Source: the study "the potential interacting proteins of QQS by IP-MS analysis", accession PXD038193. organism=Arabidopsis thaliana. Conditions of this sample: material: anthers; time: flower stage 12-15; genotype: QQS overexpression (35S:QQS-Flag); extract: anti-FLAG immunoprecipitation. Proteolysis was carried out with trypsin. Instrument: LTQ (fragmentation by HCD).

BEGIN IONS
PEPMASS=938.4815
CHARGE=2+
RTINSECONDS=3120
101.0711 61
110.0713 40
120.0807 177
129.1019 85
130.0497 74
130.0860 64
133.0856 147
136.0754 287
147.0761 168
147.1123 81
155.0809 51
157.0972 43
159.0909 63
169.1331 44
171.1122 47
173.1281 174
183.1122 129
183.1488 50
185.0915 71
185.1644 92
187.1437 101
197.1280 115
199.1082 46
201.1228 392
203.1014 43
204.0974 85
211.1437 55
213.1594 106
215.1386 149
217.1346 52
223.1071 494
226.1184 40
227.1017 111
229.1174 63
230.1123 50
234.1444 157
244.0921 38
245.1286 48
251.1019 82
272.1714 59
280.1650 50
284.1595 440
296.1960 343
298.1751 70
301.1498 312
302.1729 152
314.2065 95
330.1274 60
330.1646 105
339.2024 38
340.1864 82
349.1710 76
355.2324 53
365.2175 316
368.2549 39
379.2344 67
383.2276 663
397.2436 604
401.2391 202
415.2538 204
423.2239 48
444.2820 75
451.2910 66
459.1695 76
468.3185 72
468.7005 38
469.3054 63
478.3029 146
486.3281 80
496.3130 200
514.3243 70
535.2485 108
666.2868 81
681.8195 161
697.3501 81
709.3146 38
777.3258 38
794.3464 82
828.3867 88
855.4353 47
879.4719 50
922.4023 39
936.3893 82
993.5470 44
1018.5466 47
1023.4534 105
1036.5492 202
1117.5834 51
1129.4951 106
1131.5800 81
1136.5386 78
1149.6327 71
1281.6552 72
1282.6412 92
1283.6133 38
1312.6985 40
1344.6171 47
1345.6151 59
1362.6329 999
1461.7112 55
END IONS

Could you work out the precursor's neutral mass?
1874.948 Da [(m/z − 1.00728) × 2].

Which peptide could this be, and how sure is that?
ISLTVPELTQQMWDSK (99%)

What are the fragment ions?
101.0711 = immonium Q | 129.1019 = y1-18 | 130.0860 = y1-17 | 147.1123 = y1 | 159.0909 = immonium W | 173.1281 = a2 | 183.1122 = b2-18 | 201.1228 = b2 | 234.1444 = y2 | 280.1650 = int. TVP-18 | 284.1595 = int. SLT-18 | 296.1960 = b3-18 | 298.1751 = int. TVP | 302.1729 = int. SLT | 314.2065 = b3 | 340.1864 = int. PEL | 349.1710 = y3 | 397.2436 = b4-18 | 401.2391 = int. SLTV | 415.2538 = b4 | 486.3281 = a5 | 496.3130 = b5-18 | 514.3243 = b5 | 535.2485 = y4 | 666.2868 = y5 | 681.8195 = y11^2 | 697.3501 = int. PELTQQ | 777.3258 = y6-17 | 794.3464 = y6 | 922.4023 = y7 | 1023.4534 = y8 | 1136.5386 = y9 | 1344.6171 = y11-18 | 1345.6151 = y11-17 | 1362.6329 = y11 | 1461.7112 = y12